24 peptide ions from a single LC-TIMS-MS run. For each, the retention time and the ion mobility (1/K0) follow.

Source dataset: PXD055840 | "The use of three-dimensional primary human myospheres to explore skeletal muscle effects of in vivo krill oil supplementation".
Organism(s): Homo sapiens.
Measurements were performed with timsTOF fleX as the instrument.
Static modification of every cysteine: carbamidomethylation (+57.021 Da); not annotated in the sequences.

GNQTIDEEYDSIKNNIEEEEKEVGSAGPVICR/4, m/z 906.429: 34.9 min, 1/K0 1.067
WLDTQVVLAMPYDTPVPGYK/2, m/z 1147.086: 39.9 min, 1/K0 1.231
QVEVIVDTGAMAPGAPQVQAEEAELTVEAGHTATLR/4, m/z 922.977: 35.5 min, 1/K0 1.134
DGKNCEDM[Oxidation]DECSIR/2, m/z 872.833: 7.9 min, 1/K0 0.991
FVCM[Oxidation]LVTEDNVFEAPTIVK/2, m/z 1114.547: 36.0 min, 1/K0 1.221
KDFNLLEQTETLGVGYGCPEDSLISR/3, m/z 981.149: 36.2 min, 1/K0 1.010
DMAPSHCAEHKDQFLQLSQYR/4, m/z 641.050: 21.8 min, 1/K0 0.868
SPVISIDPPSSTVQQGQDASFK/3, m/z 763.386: 28.7 min, 1/K0 0.934
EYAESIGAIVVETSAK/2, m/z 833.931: 32.4 min, 1/K0 1.127
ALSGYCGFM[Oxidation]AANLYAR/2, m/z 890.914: 30.1 min, 1/K0 1.068
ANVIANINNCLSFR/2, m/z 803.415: 32.4 min, 1/K0 1.025
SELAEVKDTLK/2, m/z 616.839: 18.6 min, 1/K0 0.928
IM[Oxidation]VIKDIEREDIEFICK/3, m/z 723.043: 30.8 min, 1/K0 0.910
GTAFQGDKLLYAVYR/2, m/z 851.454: 31.0 min, 1/K0 1.099
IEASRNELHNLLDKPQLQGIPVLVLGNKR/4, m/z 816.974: 33.0 min, 1/K0 1.029
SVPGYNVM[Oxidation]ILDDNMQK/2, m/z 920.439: 29.6 min, 1/K0 1.088
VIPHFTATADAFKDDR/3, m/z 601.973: 23.0 min, 1/K0 0.869
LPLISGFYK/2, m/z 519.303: 33.4 min, 1/K0 0.855
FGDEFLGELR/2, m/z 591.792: 33.1 min, 1/K0 0.860
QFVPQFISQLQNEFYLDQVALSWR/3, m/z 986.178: 42.1 min, 1/K0 1.119
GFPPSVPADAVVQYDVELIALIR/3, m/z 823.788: 42.1 min, 1/K0 1.007
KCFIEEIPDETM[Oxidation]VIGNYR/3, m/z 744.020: 31.6 min, 1/K0 0.867
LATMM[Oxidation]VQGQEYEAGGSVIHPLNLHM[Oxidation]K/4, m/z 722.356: 25.5 min, 1/K0 0.905
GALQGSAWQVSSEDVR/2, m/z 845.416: 24.4 min, 1/K0 1.025